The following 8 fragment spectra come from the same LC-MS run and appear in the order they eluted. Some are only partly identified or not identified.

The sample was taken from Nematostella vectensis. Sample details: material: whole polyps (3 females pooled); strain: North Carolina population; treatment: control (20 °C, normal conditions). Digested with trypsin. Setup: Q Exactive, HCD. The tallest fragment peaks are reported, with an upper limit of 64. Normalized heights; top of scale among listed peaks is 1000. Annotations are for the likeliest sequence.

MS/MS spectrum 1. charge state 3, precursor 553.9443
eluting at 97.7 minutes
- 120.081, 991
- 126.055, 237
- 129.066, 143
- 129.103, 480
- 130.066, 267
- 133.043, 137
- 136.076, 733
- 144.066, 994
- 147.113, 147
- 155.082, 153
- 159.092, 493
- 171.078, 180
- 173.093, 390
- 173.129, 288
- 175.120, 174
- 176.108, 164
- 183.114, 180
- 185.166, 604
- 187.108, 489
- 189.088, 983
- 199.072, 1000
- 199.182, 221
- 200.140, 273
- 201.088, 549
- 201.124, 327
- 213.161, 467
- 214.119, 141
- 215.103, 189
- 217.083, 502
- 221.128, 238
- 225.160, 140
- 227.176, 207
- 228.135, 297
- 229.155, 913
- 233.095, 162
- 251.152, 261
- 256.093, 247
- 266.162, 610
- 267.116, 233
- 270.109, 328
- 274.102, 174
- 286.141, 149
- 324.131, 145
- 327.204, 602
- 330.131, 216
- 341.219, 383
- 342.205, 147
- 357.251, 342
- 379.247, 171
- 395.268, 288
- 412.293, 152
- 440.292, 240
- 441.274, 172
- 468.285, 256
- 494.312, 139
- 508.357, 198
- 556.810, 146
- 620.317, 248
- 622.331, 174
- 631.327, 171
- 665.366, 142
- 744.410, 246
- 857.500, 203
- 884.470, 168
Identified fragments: 229.155 (y2); 357.251 (y3); 494.312 (y4); 556.810 (y9^2); 622.331 (y10^2); 217.083 (b2); 199.072 (b2-18); 270.109 (b3-18); 189.088 (a2); 341.219 (int. NIL); 379.247 (int. LHK); 136.076 (immonium Y)
Proposed peptide: DTAEMYDNILHKPL (confidence 90%)

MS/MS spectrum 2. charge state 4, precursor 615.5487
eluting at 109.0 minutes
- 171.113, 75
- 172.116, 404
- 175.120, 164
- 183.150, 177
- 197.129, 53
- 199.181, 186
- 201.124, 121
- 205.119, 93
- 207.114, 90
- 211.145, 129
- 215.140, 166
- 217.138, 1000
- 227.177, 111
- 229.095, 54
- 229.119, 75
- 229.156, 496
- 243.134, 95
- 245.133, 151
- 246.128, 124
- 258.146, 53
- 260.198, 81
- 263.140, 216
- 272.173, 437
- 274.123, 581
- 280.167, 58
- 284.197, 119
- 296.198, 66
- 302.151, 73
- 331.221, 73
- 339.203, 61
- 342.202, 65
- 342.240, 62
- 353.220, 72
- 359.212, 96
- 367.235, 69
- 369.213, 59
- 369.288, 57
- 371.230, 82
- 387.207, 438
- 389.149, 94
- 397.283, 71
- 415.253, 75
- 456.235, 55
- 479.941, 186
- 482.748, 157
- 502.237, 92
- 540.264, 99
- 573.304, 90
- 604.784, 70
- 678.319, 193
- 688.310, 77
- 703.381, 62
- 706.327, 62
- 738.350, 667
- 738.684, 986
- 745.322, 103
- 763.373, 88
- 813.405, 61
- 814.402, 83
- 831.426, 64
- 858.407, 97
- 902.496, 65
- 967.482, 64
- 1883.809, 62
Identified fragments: 175.120 (y1); 331.221 (y2); 482.748 (y7^2); 540.264 (y8^2); 604.784 (y9^2); 678.319 (y10^2); 763.373 (y12^2); 738.350 (y18^3); 245.133 (b2); 217.138 (a2); 688.310 (int. PFRGDD); 738.684 (y18^3 M+1)
Proposed peptide: MLPFRGDDGIFEDEFIEDRR at M+2 (confidence 90%)

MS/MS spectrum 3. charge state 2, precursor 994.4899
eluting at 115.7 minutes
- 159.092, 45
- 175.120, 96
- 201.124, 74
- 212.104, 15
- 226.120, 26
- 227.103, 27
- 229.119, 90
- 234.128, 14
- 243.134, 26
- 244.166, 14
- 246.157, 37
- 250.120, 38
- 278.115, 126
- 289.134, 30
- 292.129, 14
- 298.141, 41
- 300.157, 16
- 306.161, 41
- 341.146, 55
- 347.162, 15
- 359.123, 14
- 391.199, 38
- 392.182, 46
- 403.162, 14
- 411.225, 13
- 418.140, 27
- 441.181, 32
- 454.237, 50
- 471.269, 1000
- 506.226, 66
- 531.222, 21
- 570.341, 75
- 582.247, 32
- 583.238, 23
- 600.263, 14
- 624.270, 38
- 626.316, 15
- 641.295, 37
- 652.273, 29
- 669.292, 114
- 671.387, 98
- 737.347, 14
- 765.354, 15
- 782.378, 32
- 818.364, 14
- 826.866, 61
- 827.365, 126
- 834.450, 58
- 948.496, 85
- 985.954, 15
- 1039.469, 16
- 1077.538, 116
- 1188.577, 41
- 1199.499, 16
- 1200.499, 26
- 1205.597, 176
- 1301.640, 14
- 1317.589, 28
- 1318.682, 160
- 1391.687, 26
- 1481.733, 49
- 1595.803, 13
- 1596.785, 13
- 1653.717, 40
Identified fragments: 175.120 (y1); 246.157 (y2); 471.269 (y4); 570.341 (y5); 671.387 (y6); 834.450 (y7); 948.496 (y8); 1077.538 (y9); 1205.597 (y10); 1318.682 (y11); 1481.733 (y12); 1595.803 (y13); 229.119 (b2); 392.182 (b3); 506.226 (b4); 669.292 (b5); 782.378 (b6); 1039.469 (b8); 454.237 (y4-17); 1188.577 (y10-17); 765.354 (b6-17); 201.124 (a2); 641.295 (a5); 226.120 (int. PQ); 250.120 (int. YN-28); 278.115 (int. YN); 391.199 (int. LYN); 441.181 (int. YNY)
Proposed peptide: DLYNYLQENYTVPQAR at M+1 (confidence 99%)

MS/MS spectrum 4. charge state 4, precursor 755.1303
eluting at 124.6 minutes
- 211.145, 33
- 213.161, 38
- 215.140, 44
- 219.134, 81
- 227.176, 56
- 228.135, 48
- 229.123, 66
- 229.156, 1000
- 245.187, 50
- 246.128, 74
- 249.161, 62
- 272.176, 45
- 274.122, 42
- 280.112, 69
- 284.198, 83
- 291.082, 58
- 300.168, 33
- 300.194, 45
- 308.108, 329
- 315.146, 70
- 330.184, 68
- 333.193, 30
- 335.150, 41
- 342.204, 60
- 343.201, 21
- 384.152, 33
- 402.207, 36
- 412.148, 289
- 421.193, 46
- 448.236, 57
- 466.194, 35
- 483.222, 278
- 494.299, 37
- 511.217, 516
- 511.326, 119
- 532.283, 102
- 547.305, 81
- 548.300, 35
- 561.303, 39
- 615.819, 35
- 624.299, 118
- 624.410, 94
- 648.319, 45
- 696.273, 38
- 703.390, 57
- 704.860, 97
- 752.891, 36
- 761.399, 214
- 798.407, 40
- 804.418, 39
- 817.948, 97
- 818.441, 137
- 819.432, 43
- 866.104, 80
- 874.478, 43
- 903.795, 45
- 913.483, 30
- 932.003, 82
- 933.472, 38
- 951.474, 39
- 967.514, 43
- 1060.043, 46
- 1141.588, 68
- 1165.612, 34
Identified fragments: 532.283 (y9^2); 1060.043 (y18^2); 1141.588 (y19^2); 761.399 (y19^3); 866.104 (y21^3); 903.795 (y22^3); 308.108 (b2); 421.193 (b3); 300.168 (y3-18); 280.112 (a2)
Proposed peptide: FC(+57.02)IWQYGEWKDVIIDDRLPTYNGK at M+1 (confidence 55%)

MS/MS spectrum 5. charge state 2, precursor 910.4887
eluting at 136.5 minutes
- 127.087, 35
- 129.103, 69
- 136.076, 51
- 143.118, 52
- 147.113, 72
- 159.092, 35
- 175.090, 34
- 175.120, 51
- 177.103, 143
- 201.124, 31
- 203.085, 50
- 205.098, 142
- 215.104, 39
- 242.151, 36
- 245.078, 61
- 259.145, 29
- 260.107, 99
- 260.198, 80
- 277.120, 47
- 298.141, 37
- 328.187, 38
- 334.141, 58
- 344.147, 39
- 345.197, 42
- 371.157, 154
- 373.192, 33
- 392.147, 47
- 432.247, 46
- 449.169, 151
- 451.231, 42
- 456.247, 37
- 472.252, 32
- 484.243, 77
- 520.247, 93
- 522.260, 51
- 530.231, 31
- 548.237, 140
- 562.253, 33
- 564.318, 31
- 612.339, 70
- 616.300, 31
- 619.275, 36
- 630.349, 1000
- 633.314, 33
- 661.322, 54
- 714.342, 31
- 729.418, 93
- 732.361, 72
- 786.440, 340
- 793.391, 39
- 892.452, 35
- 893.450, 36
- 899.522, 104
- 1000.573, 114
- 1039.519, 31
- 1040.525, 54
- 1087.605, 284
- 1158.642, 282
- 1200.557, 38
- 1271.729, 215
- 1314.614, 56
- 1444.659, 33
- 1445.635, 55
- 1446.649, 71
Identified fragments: 147.113 (y1); 260.198 (y2); 432.247 (y4); 630.349 (y6); 729.418 (y7); 786.440 (y8); 899.522 (y9); 1000.573 (y10); 1087.605 (y11); 1158.642 (y12); 1271.729 (y13); 205.098 (b2); 334.141 (b3); 449.169 (b4); 548.237 (b5); 661.322 (b6); 732.361 (b7); 129.103 (y1-18); 612.339 (y6-18); 530.231 (b5-18); 714.342 (b7-18); 177.103 (a2); 215.104 (int. DV); 245.078 (int. ED); 277.120 (int. FE); 328.187 (int. DVL); 344.147 (int. EDV); 371.157 (int. PTGD); 392.147 (int. FED); 484.243 (int. PTGDI)
Proposed peptide: GFEDVLASTLGVPTGDIK at M+1 (confidence 99%)

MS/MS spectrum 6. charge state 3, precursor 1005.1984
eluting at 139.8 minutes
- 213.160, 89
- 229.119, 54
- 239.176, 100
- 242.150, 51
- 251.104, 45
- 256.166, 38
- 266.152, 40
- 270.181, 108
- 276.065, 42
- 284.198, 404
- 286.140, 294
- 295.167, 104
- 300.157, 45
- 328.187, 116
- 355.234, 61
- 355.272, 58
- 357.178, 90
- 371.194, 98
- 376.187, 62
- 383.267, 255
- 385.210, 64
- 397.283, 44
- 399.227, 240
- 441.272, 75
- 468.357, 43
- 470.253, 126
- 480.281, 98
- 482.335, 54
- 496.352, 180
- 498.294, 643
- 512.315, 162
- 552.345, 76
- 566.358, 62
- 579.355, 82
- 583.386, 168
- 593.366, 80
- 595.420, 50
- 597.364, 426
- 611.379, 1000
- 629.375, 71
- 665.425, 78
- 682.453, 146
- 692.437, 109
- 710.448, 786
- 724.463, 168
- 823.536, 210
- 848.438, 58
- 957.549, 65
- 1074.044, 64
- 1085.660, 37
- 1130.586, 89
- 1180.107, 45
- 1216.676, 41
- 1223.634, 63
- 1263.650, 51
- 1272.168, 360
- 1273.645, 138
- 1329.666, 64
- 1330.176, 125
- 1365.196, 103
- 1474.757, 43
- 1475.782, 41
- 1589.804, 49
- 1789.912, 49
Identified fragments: 629.375 (y5); 957.549 (y8); 1085.660 (y9); 1216.676 (y10); 1474.757 (y12); 1589.804 (y13); 1789.912 (y15); 1074.044 (y18^2); 1130.586 (y19^2); 1180.107 (y20^2); 1272.168 (y22^2); 1329.666 (y23^2); 1365.196 (y24^2); 284.198 (b3); 355.234 (b4); 470.253 (b5); 1223.634 (b12); 1263.650 (y22-17^2); 242.150 (int. AVA); 286.140 (int. VAD); 328.187 (int. VLD); 357.178 (int. AVAD); 1330.176 (y23^2 M+1)
Proposed peptide: LAVADPSVLDELSLDEEMKNTLLNNIR at M+1 (confidence 99%)

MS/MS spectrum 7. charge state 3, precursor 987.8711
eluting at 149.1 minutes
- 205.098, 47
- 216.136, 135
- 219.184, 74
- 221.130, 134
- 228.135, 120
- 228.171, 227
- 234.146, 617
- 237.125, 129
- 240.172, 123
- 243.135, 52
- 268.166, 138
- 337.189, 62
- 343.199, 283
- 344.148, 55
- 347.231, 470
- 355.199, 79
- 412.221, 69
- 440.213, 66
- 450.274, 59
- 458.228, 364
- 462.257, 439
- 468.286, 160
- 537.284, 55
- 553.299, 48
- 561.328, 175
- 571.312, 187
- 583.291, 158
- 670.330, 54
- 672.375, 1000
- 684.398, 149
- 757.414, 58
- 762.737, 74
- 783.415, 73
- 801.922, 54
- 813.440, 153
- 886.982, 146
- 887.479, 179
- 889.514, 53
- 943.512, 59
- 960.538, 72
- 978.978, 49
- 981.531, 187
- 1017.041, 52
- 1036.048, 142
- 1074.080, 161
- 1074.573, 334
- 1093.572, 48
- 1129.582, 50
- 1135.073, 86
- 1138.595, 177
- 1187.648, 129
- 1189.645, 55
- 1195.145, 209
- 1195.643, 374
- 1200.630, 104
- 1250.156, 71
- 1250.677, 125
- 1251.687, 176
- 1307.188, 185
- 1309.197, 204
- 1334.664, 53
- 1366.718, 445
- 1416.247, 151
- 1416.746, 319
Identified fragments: 234.146 (y2); 347.231 (y3); 462.257 (y4); 561.328 (y5); 889.514 (y8); 960.538 (y9); 801.922 (y14^2); 886.982 (y16^2); 943.512 (y17^2); 1017.041 (y18^2); 1074.080 (y19^2); 1138.595 (y20^2); 1195.145 (y21^2); 1251.687 (y22^2); 1309.197 (y23^2); 1366.718 (y24^2); 1416.247 (y25^2); 228.171 (b2); 343.199 (b3); 458.228 (b4); 571.312 (b5); 684.398 (b6); 813.440 (b7); 1187.648 (b10); 757.414 (b13^2); 1036.048 (b18^2); 1307.188 (b23^2); 216.136 (y2-18); 1129.582 (y20-18^2); 440.213 (b4-18); 553.299 (b5-18); 1135.073 (b20-17^2); 981.531 (precursor-17^3); 243.135 (int. LE); 344.148 (int. DDL); 887.479 (y16^2 M+1); 1074.573 (y19^2 M+1); 1195.643 (y21^2 M+1); 1416.746 (y25^2 M+1)
Proposed peptide: KVDDLLENFLGIRDEELANTLVDLSK at M+2 (confidence 99%)

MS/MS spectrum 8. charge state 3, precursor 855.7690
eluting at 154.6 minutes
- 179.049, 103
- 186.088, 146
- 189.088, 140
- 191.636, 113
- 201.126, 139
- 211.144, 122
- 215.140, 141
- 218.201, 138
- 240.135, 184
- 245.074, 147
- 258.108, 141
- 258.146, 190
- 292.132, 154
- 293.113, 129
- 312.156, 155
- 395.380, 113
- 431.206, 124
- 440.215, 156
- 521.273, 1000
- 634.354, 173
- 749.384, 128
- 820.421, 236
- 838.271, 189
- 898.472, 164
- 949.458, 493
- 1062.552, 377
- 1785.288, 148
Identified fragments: 521.273 (y4); 634.354 (y5); 749.384 (y6); 820.421 (y7); 949.458 (y8); 1062.552 (y9); 189.088 (b2); 258.108 (b3-18); 186.088 (int. AN); 201.126 (int. SL); 211.144 (int. LP); 440.215 (int. DLPN)
Proposed peptide: STSSLESNLEGLANVLEADLPNYK at M+1 (confidence 85%)